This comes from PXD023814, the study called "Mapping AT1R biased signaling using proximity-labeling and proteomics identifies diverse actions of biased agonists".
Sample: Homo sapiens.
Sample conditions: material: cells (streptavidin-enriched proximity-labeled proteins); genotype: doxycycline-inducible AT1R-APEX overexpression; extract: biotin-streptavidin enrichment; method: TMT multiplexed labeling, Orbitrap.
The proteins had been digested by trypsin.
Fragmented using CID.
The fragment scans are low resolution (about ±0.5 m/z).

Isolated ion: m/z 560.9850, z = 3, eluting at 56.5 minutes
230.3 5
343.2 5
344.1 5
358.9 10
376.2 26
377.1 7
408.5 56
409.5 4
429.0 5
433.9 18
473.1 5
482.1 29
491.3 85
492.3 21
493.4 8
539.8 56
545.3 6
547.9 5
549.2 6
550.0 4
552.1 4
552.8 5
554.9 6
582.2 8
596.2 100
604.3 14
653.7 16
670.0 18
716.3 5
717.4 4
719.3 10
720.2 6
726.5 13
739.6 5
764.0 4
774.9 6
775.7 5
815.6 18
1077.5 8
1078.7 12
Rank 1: [TMT6plex]-NPQFVFDIDK[TMT6plex]
Confidence: confident, 99%
Monoisotopic mass: 1679.9289 Da | Mass error: +2.6 ppm | Backbone bonds with an ion: 7 of 9 | From protein: Plexin-D1 (PLXND1, Q9Y4D7) | Species: Homo sapiens | Measured neutral mass: 1679.933 Da | Residues whose order the peaks leave open: P2-F4
Interpreted peaks: 376.2 [y1 +K[TMT6plex]], 491.3 [y2 +D], 604.3 [y3 +I], 719.3 [y4 +D], 433.9 [y5 2+ +F], 344.1 [b1 +[TMT6plex]-N], 716.3 [b4 +PQF], 358.9 [b4 2+], 815.6 [b5 +V], 408.5 [b5 2+], 482.1 [b6 2+ +F], 1077.5 [b7 +D], 539.8 [b7 2+], 596.2 [b8 2+ +I], 653.7 [b9 2+ +D], 547.9 [y7-H2O 2+], 377.1 [y1 isotope], 492.3 [y2 isotope], 720.2 [y4 isotope]